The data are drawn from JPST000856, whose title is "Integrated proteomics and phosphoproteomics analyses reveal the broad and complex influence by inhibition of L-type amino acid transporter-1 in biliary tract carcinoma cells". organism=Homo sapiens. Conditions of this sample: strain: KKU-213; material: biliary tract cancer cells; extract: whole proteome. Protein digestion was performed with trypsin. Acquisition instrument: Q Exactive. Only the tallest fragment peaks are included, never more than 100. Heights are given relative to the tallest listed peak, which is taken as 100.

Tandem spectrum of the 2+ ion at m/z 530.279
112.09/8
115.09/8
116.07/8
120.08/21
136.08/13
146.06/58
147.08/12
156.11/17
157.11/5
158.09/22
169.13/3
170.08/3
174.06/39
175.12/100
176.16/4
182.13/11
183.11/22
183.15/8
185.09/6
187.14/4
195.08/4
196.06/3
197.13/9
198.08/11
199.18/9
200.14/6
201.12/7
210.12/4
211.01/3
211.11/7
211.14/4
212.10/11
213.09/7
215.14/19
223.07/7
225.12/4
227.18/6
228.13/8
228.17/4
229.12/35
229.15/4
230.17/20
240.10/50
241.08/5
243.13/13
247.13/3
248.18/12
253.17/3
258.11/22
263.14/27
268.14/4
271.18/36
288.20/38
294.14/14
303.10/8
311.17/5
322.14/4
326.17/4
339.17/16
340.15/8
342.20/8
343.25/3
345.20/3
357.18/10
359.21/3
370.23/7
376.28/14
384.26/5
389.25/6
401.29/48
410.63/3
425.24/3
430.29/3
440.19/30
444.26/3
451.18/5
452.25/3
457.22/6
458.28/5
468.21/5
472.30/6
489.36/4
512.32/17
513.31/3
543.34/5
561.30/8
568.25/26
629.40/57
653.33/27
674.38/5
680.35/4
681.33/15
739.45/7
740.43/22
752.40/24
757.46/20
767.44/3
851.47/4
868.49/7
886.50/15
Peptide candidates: {"[+42.0106]-MEQVEILR": "firm"}
Calculated monoisotopic mass: 1058.5430 Da
Explained intensity: 43%
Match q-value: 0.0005
Species: Homo sapiens
Peak labels: 175.12: y1, 288.20: y2, 401.29: y3, 629.40: y5, 757.46: y6, 886.50: y7, 174.06: b1, 303.10: b2, 157.11: y1-H2O, 158.09: y1-NH3, 271.18: y2-NH3, 384.26: y3-NH3, 512.32: y4-H2O, 513.31: y4-NH3, 739.45: y6-H2O, 740.43: y6-NH3, 370.23: y6-H2O++, 868.49: y7-H2O, 146.06: a1, 339.17: int EQV-H2O, 342.20: int VEI, 357.18: int EQV, 112.09: Imm-R-NH3